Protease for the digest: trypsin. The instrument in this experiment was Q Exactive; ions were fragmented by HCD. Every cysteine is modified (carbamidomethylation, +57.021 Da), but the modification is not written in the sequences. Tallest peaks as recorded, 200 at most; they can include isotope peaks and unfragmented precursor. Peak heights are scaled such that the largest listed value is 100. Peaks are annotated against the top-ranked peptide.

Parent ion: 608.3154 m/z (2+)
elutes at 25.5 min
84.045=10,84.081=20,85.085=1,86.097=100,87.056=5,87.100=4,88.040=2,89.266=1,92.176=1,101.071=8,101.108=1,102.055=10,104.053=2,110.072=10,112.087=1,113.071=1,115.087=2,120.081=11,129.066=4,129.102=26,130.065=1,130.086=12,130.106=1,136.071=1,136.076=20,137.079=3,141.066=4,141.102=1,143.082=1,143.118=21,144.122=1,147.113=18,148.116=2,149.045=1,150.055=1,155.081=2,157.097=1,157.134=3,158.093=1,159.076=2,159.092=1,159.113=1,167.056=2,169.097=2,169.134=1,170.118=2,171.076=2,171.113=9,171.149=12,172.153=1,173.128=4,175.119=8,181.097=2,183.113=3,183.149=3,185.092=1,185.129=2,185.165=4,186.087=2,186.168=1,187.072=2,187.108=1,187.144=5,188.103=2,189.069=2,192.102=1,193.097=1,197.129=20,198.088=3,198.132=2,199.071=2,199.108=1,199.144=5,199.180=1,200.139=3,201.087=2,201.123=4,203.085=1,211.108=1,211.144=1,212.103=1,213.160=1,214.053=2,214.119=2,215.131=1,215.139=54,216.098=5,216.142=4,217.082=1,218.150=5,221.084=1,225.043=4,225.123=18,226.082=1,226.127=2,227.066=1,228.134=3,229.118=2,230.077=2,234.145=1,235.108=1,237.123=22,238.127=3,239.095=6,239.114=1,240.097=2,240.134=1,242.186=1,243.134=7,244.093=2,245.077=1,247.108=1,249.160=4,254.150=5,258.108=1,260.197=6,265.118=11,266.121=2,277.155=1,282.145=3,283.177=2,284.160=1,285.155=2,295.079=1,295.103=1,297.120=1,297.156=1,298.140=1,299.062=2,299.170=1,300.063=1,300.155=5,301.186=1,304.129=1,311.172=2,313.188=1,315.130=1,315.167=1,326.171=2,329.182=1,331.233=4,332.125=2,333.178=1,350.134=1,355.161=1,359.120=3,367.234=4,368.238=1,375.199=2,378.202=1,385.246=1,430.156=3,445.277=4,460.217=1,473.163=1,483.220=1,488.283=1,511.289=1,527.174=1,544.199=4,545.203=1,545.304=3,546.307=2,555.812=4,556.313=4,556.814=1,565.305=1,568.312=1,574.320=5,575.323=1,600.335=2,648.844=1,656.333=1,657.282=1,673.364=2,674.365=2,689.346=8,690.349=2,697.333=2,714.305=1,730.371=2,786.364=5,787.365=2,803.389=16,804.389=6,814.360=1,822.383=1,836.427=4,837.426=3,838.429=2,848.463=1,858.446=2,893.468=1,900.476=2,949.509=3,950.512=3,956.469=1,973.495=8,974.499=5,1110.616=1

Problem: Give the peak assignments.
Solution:
y1 147.113
y2 260.197
y3 331.233
y4 445.277
y5 574.320
y6 689.346
y7 803.389
y9 973.495
b2 243.134
b3 300.155
y1-H2O 129.102
y1-NH3 130.086
y2-H2O 242.186
y5-H2O 556.313
y7-NH3 786.364
y9-NH3 956.469
b2-H2O 225.123
b3-H2O 282.145
a1 102.055
a2 215.139
internal LG-CO 143.118
internal AL-CO 157.134
internal NA-CO 158.093
internal LG 171.113
internal AL 185.129
internal NA 186.087
internal LN-CO 200.139
internal EN-CO 216.098
internal DE-CO 217.082
internal EN-H2O 226.082
internal DE-H2O 227.066
internal LN 228.134
internal ND 230.077
internal EN 244.093
internal DE 245.077
internal GLN 285.155
internal ENA-H2O 297.120
internal NAL 299.170
internal ENA 315.130
internal NDE 359.120
internal DENA 430.156
internal NDEN 473.163
E-H2O immonium 84.045
K-NH3 immonium 84.081
L/I immonium 86.097
N immonium 87.056
D immonium 88.040
K immonium 101.108
K-NH3 immonium isotope 85.085
L/I immonium isotope 87.100
y1-H2O isotope 130.106
internal LG-CO isotope 144.122
y1 isotope 148.116
a2 isotope 216.142
b2-H2O isotope 226.127
y5 isotope 575.323
y6 isotope 690.349
y7-NH3 isotope 787.365
y7 isotope 804.389
y9 isotope 974.499

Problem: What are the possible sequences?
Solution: ELGLNDENALK 0.99